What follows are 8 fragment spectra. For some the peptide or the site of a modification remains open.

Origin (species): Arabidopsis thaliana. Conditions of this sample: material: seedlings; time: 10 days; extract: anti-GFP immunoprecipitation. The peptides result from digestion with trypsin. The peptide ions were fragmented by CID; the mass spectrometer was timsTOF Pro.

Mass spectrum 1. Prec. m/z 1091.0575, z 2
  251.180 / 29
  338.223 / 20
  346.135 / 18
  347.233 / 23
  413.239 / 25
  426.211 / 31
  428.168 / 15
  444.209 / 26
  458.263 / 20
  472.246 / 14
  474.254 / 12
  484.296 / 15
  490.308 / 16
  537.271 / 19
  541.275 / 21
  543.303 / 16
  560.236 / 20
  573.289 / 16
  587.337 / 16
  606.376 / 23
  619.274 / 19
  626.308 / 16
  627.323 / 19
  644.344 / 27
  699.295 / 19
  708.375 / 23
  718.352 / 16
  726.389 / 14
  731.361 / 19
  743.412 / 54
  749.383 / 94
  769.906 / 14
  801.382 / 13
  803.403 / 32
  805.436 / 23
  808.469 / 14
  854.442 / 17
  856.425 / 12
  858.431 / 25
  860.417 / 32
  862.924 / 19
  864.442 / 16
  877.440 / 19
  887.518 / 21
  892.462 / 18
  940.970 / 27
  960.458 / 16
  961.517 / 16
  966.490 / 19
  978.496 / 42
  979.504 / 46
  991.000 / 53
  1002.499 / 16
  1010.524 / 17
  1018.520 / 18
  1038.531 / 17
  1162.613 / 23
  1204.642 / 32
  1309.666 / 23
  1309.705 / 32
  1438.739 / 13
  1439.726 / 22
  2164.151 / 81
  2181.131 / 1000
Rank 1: SLTVGDAVEFAITQGSDGK(cam)TK (prob. 35%)
Explained peaks:
  251.180 / 29 (none)
  338.223 / 20 (none)
  346.135 / 18 (none)
  347.233 / 23 (none)
  413.239 / 25 (none)
  426.211 / 31 (none)
  428.168 / 15 (none)
  444.209 / 26 (none)
  458.263 / 20 (b(5)+)
  472.246 / 14 (none)
  474.254 / 12 (none)
  484.296 / 15 (none)
  490.308 / 16 (none)
  537.271 / 19 (none)
  541.275 / 21 (none)
  543.303 / 16 (none)
  560.236 / 20 (none)
  573.289 / 16 (b(6)+)
  587.337 / 16 (none)
  606.376 / 23 (none)
  619.274 / 19 (none)
  626.308 / 16 (none)
  627.323 / 19 (none)
  644.344 / 27 (none)
  699.295 / 19 (none)
  708.375 / 23 (none)
  718.352 / 16 (none)
  726.389 / 14 (none)
  731.361 / 19 (none)
  743.412 / 54 (none)
  749.383 / 94 (y(7)+)
  769.906 / 14 (none)
  801.382 / 13 (none)
  803.403 / 32 (none)
  805.436 / 23 (none)
  808.469 / 14 (none)
  854.442 / 17 (none)
  856.425 / 12 (none)
  858.431 / 25 (none)
  860.417 / 32 (y(8)-NH3+)
  862.924 / 19 (none)
  864.442 / 16 (none)
  877.440 / 19 (y(8)+)
  887.518 / 21 (none)
  892.462 / 18 (none)
  940.970 / 27 (none)
  960.458 / 16 (none)
  961.517 / 16 (none)
  966.490 / 19 (none)
  978.496 / 42 (y(9)+)
  979.504 / 46 (y(9)+ iso1)
  991.000 / 53 (y(19)++)
  1002.499 / 16 (none)
  1010.524 / 17 (none)
  1018.520 / 18 (none)
  1038.531 / 17 (y(20)-H2O++)
  1162.613 / 23 (y(11)+)
  1204.642 / 32 (none)
  1309.666 / 23 (none)
  1309.705 / 32 (none)
  1438.739 / 13 (y(13)+)
  1439.726 / 22 (none)
  2164.151 / 81 (none)
  2181.131 / 1000 (none)

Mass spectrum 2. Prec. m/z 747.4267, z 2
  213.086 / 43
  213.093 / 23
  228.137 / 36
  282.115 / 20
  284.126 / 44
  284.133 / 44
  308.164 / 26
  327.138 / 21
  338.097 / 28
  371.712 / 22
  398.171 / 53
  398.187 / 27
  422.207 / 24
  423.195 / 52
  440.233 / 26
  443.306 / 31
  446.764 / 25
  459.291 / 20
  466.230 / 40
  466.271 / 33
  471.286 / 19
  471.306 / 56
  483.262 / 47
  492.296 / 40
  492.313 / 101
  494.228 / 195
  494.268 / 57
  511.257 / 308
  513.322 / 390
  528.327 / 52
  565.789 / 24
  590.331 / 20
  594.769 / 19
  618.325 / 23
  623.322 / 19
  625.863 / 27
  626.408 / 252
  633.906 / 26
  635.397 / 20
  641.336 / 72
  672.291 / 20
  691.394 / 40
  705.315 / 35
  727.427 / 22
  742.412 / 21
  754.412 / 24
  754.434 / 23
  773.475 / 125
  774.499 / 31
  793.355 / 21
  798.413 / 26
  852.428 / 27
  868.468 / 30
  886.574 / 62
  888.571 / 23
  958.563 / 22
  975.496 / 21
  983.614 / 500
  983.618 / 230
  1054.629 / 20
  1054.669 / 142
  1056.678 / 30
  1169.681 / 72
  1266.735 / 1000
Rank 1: LNPDAPLFIPAAVR (prob. 99%)
Elemental formula: C70H112N18O18
Peptide ends: one end was not made by the enzyme
Explained peaks:
  213.086 / 43 (none)
  213.093 / 23 (none)
  228.137 / 36 (b(2)+)
  282.115 / 20 (none)
  284.126 / 44 (int(PDA))
  284.133 / 44 (none)
  308.164 / 26 (b(3)-NH3+)
  327.138 / 21 (none)
  338.097 / 28 (none)
  371.712 / 22 (none)
  398.171 / 53 (int(NPDA))
  398.187 / 27 (none)
  422.207 / 24 (b(4)-H2O+)
  423.195 / 52 (b(4)-NH3+)
  440.233 / 26 (none)
  443.306 / 31 (none)
  446.764 / 25 (none)
  459.291 / 20 (none)
  466.230 / 40 (none)
  466.271 / 33 (none)
  471.286 / 19 (none)
  471.306 / 56 (int(PLFI))
  483.262 / 47 (a(5)+)
  492.296 / 40 (none)
  492.313 / 101 (y(9)++)
  494.228 / 195 (b(5)-NH3+)
  494.268 / 57 (int(PDAPL))
  511.257 / 308 (b(5)+)
  513.322 / 390 (y(5)+)
  528.327 / 52 (none)
  565.789 / 24 (none)
  590.331 / 20 (none)
  594.769 / 19 (none)
  618.325 / 23 (none)
  623.322 / 19 (none)
  625.863 / 27 (none)
  626.408 / 252 (y(6)+)
  633.906 / 26 (none)
  635.397 / 20 (none)
  641.336 / 72 (int(PDAPLF))
  672.291 / 20 (none)
  691.394 / 40 (none)
  705.315 / 35 (none)
  727.427 / 22 (none)
  742.412 / 21 (none)
  754.412 / 24 (none)
  754.434 / 23 (none)
  773.475 / 125 (y(7)+)
  774.499 / 31 (none)
  793.355 / 21 (none)
  798.413 / 26 (none)
  852.428 / 27 (none)
  868.468 / 30 (b(8)+)
  886.574 / 62 (none)
  888.571 / 23 (none)
  958.563 / 22 (none)
  975.496 / 21 (none)
  983.614 / 500 (y(9)+)
  983.618 / 230 (none)
  1054.629 / 20 (none)
  1054.669 / 142 (none)
  1056.678 / 30 (none)
  1169.681 / 72 (y(11)+)
  1266.735 / 1000 (y(12)+)

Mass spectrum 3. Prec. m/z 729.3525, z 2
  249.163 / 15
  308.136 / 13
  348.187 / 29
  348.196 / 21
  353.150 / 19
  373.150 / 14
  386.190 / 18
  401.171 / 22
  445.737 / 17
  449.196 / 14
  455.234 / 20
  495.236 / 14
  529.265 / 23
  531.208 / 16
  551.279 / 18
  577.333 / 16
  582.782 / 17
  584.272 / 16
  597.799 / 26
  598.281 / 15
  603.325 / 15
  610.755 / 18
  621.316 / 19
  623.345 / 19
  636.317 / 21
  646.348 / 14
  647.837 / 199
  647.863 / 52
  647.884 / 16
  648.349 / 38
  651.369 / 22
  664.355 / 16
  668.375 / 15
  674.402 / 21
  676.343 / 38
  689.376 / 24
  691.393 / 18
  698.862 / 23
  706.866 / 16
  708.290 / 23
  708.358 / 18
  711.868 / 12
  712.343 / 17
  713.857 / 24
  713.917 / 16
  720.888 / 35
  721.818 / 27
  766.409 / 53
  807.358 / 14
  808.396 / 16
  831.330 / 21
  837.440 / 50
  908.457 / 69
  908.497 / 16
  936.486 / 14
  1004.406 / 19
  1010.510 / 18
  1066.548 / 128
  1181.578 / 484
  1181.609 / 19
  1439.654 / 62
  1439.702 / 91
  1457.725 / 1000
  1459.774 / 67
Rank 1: YLN(deam)GTAADKNYAR (prob. 50%)
Explained peaks:
  249.163 / 15 (a(2)+)
  308.136 / 13 (none)
  348.187 / 29 (none)
  348.196 / 21 (none)
  353.150 / 19 (none)
  373.150 / 14 (none)
  386.190 / 18 (none)
  401.171 / 22 (none)
  445.737 / 17 (y(8)-H2O++)
  449.196 / 14 (b(4)+)
  455.234 / 20 (none)
  495.236 / 14 (none)
  529.265 / 23 (none)
  531.208 / 16 (none)
  551.279 / 18 (none)
  577.333 / 16 (none)
  582.782 / 17 (y(11)-NH3++)
  584.272 / 16 (none)
  597.799 / 26 (none)
  598.281 / 15 (b(11)-NH3++)
  603.325 / 15 (none)
  610.755 / 18 (none)
  621.316 / 19 (none)
  623.345 / 19 (none)
  636.317 / 21 (none)
  646.348 / 14 (none)
  647.837 / 199 (y(12)++)
  647.863 / 52 (none)
  647.884 / 16 (none)
  648.349 / 38 (none)
  651.369 / 22 (y(5)+)
  664.355 / 16 (none)
  668.375 / 15 (none)
  674.402 / 21 (none)
  676.343 / 38 (none)
  689.376 / 24 (none)
  691.393 / 18 (none)
  698.862 / 23 (none)
  706.866 / 16 (none)
  708.290 / 23 (none)
  708.358 / 18 (none)
  711.868 / 12 (none)
  712.343 / 17 (none)
  713.857 / 24 (none)
  713.917 / 16 (none)
  720.888 / 35 (none)
  721.818 / 27 (none)
  766.409 / 53 (y(6)+)
  807.358 / 14 (b(8)+)
  808.396 / 16 (none)
  831.330 / 21 (none)
  837.440 / 50 (y(7)+)
  908.457 / 69 (y(8)+)
  908.497 / 16 (none)
  936.486 / 14 (none)
  1004.406 / 19 (none)
  1010.510 / 18 (none)
  1066.548 / 128 (y(10)+)
  1181.578 / 484 (y(11)+)
  1181.609 / 19 (none)
  1439.654 / 62 (none)
  1439.702 / 91 (none)
  1457.725 / 1000 (prec+)
  1459.774 / 67 (none)

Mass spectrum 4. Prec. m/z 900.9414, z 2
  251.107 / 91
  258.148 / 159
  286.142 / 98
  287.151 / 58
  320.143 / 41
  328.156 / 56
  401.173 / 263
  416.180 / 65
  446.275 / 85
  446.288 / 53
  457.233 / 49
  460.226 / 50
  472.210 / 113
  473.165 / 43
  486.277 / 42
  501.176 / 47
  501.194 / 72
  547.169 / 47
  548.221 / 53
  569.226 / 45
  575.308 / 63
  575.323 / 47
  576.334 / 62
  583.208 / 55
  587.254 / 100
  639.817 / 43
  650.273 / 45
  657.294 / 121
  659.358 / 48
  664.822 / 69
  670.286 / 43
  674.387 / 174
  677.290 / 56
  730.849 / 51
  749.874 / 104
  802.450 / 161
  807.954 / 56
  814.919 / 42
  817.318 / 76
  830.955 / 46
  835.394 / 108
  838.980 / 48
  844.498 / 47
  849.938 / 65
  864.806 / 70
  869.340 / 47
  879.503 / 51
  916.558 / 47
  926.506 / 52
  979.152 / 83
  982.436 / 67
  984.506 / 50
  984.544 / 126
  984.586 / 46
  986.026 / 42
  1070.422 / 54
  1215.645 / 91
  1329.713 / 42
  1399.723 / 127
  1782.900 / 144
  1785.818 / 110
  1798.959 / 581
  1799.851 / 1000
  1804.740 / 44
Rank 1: (cam)-DIDANANDLQVESLAR (prob. 65%) / D(cam)IDANANDLQVESLAR (prob. 20%)
Positional isomers that this scan does not fully resolve.
Explained peaks (best match):
  251.107 / 91 (none)
  258.148 / 159 (a(2)+)
  286.142 / 98 (b(2)+)
  287.151 / 58 (none)
  320.143 / 41 (none)
  328.156 / 56 (none)
  401.173 / 263 (b(3)+)
  416.180 / 65 (none)
  446.275 / 85 (y(4)+)
  446.288 / 53 (none)
  457.233 / 49 (none)
  460.226 / 50 (none)
  472.210 / 113 (b(4)+)
  473.165 / 43 (none)
  486.277 / 42 (none)
  501.176 / 47 (none)
  501.194 / 72 (none)
  547.169 / 47 (none)
  548.221 / 53 (none)
  569.226 / 45 (b(5)-NH3+)
  575.308 / 63 (y(5)+)
  575.323 / 47 (none)
  576.334 / 62 (none)
  583.208 / 55 (none)
  587.254 / 100 (none)
  639.817 / 43 (none)
  650.273 / 45 (none)
  657.294 / 121 (b(6)+)
  659.358 / 48 (none)
  664.822 / 69 (none)
  670.286 / 43 (none)
  674.387 / 174 (y(6)+)
  677.290 / 56 (none)
  730.849 / 51 (none)
  749.874 / 104 (y(14)-NH3++)
  802.450 / 161 (y(7)+)
  807.954 / 56 (none)
  814.919 / 42 (y(15)++)
  817.318 / 76 (none)
  830.955 / 46 (none)
  835.394 / 108 (none)
  838.980 / 48 (none)
  844.498 / 47 (none)
  849.938 / 65 (none)
  864.806 / 70 (none)
  869.340 / 47 (b(8)-NH3+)
  879.503 / 51 (none)
  916.558 / 47 (none)
  926.506 / 52 (none)
  979.152 / 83 (none)
  982.436 / 67 (b(9)-NH3+)
  984.506 / 50 (none)
  984.544 / 126 (none)
  984.586 / 46 (none)
  986.026 / 42 (none)
  1070.422 / 54 (none)
  1215.645 / 91 (y(11)+)
  1329.713 / 42 (y(12)+)
  1399.723 / 127 (none)
  1782.900 / 144 (none)
  1785.818 / 110 (none)
  1798.959 / 581 (none)
  1799.851 / 1000 (none)
  1804.740 / 44 (none)

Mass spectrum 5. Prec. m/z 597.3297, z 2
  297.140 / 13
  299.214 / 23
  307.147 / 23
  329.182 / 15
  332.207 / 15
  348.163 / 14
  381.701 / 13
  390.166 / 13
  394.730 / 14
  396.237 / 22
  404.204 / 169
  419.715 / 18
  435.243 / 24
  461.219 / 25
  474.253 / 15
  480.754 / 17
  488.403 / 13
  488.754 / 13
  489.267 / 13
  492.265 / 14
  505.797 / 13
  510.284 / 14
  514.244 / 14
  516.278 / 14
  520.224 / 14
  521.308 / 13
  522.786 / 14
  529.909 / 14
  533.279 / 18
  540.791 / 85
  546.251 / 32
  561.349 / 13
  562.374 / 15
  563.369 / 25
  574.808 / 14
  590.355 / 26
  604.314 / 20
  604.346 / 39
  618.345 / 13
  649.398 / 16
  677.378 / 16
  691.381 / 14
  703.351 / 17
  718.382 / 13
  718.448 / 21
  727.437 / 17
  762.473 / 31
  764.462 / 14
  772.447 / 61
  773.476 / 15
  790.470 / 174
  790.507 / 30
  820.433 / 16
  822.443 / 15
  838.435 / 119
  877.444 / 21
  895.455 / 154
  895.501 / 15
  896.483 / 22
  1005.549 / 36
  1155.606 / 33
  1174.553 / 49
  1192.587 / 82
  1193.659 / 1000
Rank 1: IGKPH(cam)TVPC(cam)K (prob. 55%) / IGK(cam)PHTVPC(cam)K (prob. 15%)
Positional isomers that this scan does not fully resolve.
Explained peaks (best match):
  297.140 / 13 (none)
  299.214 / 23 (b(3)+)
  307.147 / 23 (y(2)+)
  329.182 / 15 (none)
  332.207 / 15 (none)
  348.163 / 14 (none)
  381.701 / 13 (none)
  390.166 / 13 (none)
  394.730 / 14 (none)
  396.237 / 22 (none)
  404.204 / 169 (y(3)+)
  419.715 / 18 (none)
  435.243 / 24 (none)
  461.219 / 25 (none)
  474.253 / 15 (none)
  480.754 / 17 (none)
  488.403 / 13 (none)
  488.754 / 13 (none)
  489.267 / 13 (none)
  492.265 / 14 (int(PH(cam)TV))
  505.797 / 13 (none)
  510.284 / 14 (none)
  514.244 / 14 (none)
  516.278 / 14 (none)
  520.224 / 14 (none)
  521.308 / 13 (none)
  522.786 / 14 (none)
  529.909 / 14 (none)
  533.279 / 18 (none)
  540.791 / 85 (y(9)++)
  546.251 / 32 (none)
  561.349 / 13 (none)
  562.374 / 15 (none)
  563.369 / 25 (none)
  574.808 / 14 (none)
  590.355 / 26 (b(5)+)
  604.314 / 20 (y(5)+)
  604.346 / 39 (none)
  618.345 / 13 (none)
  649.398 / 16 (none)
  677.378 / 16 (none)
  691.381 / 14 (b(6)+)
  703.351 / 17 (none)
  718.382 / 13 (none)
  718.448 / 21 (none)
  727.437 / 17 (none)
  762.473 / 31 (a(7)+)
  764.462 / 14 (none)
  772.447 / 61 (b(7)-H2O+)
  773.476 / 15 (none)
  790.470 / 174 (b(7)+)
  790.507 / 30 (none)
  820.433 / 16 (none)
  822.443 / 15 (none)
  838.435 / 119 (none)
  877.444 / 21 (y(7)-H2O+)
  895.455 / 154 (y(7)+)
  895.501 / 15 (none)
  896.483 / 22 (none)
  1005.549 / 36 (y(8)-H2O+)
  1155.606 / 33 (none)
  1174.553 / 49 (none)
  1192.587 / 82 (none)
  1193.659 / 1000 (prec+)

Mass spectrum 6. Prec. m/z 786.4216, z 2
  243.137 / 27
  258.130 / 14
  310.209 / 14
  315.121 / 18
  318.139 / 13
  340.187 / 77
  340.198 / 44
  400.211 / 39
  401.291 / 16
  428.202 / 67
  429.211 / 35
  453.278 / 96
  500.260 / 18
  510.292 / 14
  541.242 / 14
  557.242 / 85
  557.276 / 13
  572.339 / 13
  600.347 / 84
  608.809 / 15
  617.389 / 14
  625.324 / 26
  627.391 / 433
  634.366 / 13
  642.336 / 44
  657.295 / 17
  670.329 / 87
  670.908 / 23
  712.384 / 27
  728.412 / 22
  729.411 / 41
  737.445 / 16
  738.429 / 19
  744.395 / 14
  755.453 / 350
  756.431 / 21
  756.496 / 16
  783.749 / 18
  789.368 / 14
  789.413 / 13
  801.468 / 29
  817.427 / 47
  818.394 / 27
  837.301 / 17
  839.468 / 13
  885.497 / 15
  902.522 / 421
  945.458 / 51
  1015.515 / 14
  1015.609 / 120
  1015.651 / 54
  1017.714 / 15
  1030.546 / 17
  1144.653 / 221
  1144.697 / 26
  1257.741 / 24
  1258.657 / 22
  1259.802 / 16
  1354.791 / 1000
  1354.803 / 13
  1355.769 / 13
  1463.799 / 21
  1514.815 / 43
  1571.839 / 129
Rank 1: GC(cam)PIELFQPEILR (prob. 99%)
Elemental formula: C71H114N18O20S
Peptide ends: one end was not made by the enzyme
Explained peaks:
  243.137 / 27 (int(IE))
  258.130 / 14 (none)
  310.209 / 14 (none)
  315.121 / 18 (b(3)+)
  318.139 / 13 (none)
  340.187 / 77 (none)
  340.198 / 44 (none)
  400.211 / 39 (none)
  401.291 / 16 (y(3)+)
  428.202 / 67 (b(4)+)
  429.211 / 35 (none)
  453.278 / 96 (int(PIEL))
  500.260 / 18 (none)
  510.292 / 14 (none)
  541.242 / 14 (none)
  557.242 / 85 (b(5)+)
  557.276 / 13 (none)
  572.339 / 13 (none)
  600.347 / 84 (int(PIELF))
  608.809 / 15 (none)
  617.389 / 14 (none)
  625.324 / 26 (none)
  627.391 / 433 (y(5)+)
  634.366 / 13 (none)
  642.336 / 44 (a(6)+)
  657.295 / 17 (none)
  670.329 / 87 (b(6)+)
  670.908 / 23 (none)
  712.384 / 27 (none)
  728.412 / 22 (int(PIELFQ))
  729.411 / 41 (none)
  737.445 / 16 (y(6)-H2O+)
  738.429 / 19 (y(6)-NH3+)
  744.395 / 14 (none)
  755.453 / 350 (y(6)+)
  756.431 / 21 (none)
  756.496 / 16 (none)
  783.749 / 18 (none)
  789.368 / 14 (none)
  789.413 / 13 (none)
  801.468 / 29 (none)
  817.427 / 47 (none)
  818.394 / 27 (none)
  837.301 / 17 (none)
  839.468 / 13 (none)
  885.497 / 15 (y(7)-NH3+)
  902.522 / 421 (y(7)+)
  945.458 / 51 (b(8)+)
  1015.515 / 14 (none)
  1015.609 / 120 (y(8)+)
  1015.651 / 54 (none)
  1017.714 / 15 (none)
  1030.546 / 17 (none)
  1144.653 / 221 (y(9)+)
  1144.697 / 26 (none)
  1257.741 / 24 (y(10)+)
  1258.657 / 22 (none)
  1259.802 / 16 (none)
  1354.791 / 1000 (y(11)+)
  1354.803 / 13 (none)
  1355.769 / 13 (none)
  1463.799 / 21 (none)
  1514.815 / 43 (y(12)+)
  1571.839 / 129 (prec+)

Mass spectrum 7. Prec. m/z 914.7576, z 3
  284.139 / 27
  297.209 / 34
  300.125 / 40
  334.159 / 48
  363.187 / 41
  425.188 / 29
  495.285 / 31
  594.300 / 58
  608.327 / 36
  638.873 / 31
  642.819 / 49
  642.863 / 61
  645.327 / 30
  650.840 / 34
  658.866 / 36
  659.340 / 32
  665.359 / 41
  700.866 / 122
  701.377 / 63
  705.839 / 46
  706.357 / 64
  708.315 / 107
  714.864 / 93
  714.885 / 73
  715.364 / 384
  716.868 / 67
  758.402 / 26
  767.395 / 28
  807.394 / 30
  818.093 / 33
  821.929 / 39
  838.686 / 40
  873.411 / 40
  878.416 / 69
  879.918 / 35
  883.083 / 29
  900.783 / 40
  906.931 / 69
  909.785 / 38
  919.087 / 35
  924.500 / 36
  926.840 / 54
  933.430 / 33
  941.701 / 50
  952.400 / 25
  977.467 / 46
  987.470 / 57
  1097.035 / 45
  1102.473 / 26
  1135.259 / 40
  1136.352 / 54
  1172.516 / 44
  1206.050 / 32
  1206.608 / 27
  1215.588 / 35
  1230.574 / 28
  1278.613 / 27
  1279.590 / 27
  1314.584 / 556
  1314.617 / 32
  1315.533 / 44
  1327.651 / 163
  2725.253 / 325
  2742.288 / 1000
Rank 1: WFDTQKGFGFITPDDGGDDLFVHQ (prob. 90%)
Elemental formula: C127H172N30O39
Peptide ends: one end was not made by the enzyme
Explained peaks:
  284.139 / 27 (y(2)+)
  297.209 / 34 (none)
  300.125 / 40 (none)
  334.159 / 48 (b(2)+)
  363.187 / 41 (none)
  425.188 / 29 (none)
  495.285 / 31 (none)
  594.300 / 58 (none)
  608.327 / 36 (none)
  638.873 / 31 (none)
  642.819 / 49 (none)
  642.863 / 61 (none)
  645.327 / 30 (none)
  650.840 / 34 (none)
  658.866 / 36 (none)
  659.340 / 32 (none)
  665.359 / 41 (none)
  700.866 / 122 (none)
  701.377 / 63 (none)
  705.839 / 46 (b(12)-H2O++)
  706.357 / 64 (b(12)-NH3++)
  708.315 / 107 (y(13)++)
  714.864 / 93 (b(12)++)
  714.885 / 73 (none)
  715.364 / 384 (none)
  716.868 / 67 (none)
  758.402 / 26 (y(6)+)
  767.395 / 28 (none)
  807.394 / 30 (none)
  818.093 / 33 (none)
  821.929 / 39 (none)
  838.686 / 40 (none)
  873.411 / 40 (y(7)+)
  878.416 / 69 (b(15)++)
  879.918 / 35 (none)
  883.083 / 29 (none)
  900.783 / 40 (none)
  906.931 / 69 (b(16)++)
  909.785 / 38 (none)
  919.087 / 35 (none)
  924.500 / 36 (none)
  926.840 / 54 (none)
  933.430 / 33 (none)
  941.701 / 50 (none)
  952.400 / 25 (none)
  977.467 / 46 (none)
  987.470 / 57 (y(9)+)
  1097.035 / 45 (y(20)++)
  1102.473 / 26 (y(10)+)
  1135.259 / 40 (none)
  1136.352 / 54 (none)
  1172.516 / 44 (none)
  1206.050 / 32 (none)
  1206.608 / 27 (none)
  1215.588 / 35 (none)
  1230.574 / 28 (none)
  1278.613 / 27 (y(23)++)
  1279.590 / 27 (none)
  1314.584 / 556 (y(12)+)
  1314.617 / 32 (none)
  1315.533 / 44 (none)
  1327.651 / 163 (b(11)+)
  2725.253 / 325 (none)
  2742.288 / 1000 (prec+)

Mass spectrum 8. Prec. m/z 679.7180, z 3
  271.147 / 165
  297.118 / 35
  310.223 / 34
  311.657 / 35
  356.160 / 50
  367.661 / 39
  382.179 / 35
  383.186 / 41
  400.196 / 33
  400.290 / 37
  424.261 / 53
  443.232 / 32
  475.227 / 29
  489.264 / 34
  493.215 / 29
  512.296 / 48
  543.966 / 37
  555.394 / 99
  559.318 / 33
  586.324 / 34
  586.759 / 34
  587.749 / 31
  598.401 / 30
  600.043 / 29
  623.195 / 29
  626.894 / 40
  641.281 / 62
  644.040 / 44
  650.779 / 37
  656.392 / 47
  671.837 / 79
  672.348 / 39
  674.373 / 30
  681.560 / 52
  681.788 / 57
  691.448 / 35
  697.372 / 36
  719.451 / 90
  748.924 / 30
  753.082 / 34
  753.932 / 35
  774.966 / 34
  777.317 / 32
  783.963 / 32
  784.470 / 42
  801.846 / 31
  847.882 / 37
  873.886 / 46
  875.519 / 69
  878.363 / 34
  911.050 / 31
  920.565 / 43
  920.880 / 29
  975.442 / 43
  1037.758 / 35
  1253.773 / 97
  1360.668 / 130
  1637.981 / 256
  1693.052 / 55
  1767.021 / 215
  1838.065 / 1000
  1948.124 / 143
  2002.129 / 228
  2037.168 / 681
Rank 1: AQAEAEGKPAESK(cam)KPIVVK (prob. 15%) / AQAEAEGKPAESKK(cam)PIVVK (prob. 15%) / AQAEAEGKPAE(cam)SKKPIVVK (prob. 5%)
Positional isomers that this scan does not fully resolve.
Explained peaks (best match):
  271.147 / 165 (b(3)+)
  297.118 / 35 (none)
  310.223 / 34 (none)
  311.657 / 35 (none)
  356.160 / 50 (none)
  367.661 / 39 (none)
  382.179 / 35 (b(4)-H2O+)
  383.186 / 41 (none)
  400.196 / 33 (none)
  400.290 / 37 (none)
  424.261 / 53 (none)
  443.232 / 32 (none)
  475.227 / 29 (none)
  489.264 / 34 (none)
  493.215 / 29 (none)
  512.296 / 48 (none)
  543.966 / 37 (none)
  555.394 / 99 (y(5)+)
  559.318 / 33 (none)
  586.324 / 34 (none)
  586.759 / 34 (none)
  587.749 / 31 (none)
  598.401 / 30 (none)
  600.043 / 29 (none)
  623.195 / 29 (none)
  626.894 / 40 (y(11)++)
  641.281 / 62 (none)
  644.040 / 44 (none)
  650.779 / 37 (none)
  656.392 / 47 (none)
  671.837 / 79 (none)
  672.348 / 39 (none)
  674.373 / 30 (none)
  681.560 / 52 (none)
  681.788 / 57 (none)
  691.448 / 35 (none)
  697.372 / 36 (none)
  719.451 / 90 (y(13)++)
  748.924 / 30 (none)
  753.082 / 34 (none)
  753.932 / 35 (none)
  774.966 / 34 (y(14)-H2O++)
  777.317 / 32 (none)
  783.963 / 32 (none)
  784.470 / 42 (none)
  801.846 / 31 (none)
  847.882 / 37 (none)
  873.886 / 46 (none)
  875.519 / 69 (none)
  878.363 / 34 (none)
  911.050 / 31 (none)
  920.565 / 43 (none)
  920.880 / 29 (none)
  975.442 / 43 (none)
  1037.758 / 35 (none)
  1253.773 / 97 (none)
  1360.668 / 130 (none)
  1637.981 / 256 (y(15)+)
  1693.052 / 55 (none)
  1767.021 / 215 (y(16)+)
  1838.065 / 1000 (y(17)+)
  1948.124 / 143 (y(18)-H2O+)
  2002.129 / 228 (none)
  2037.168 / 681 (prec+)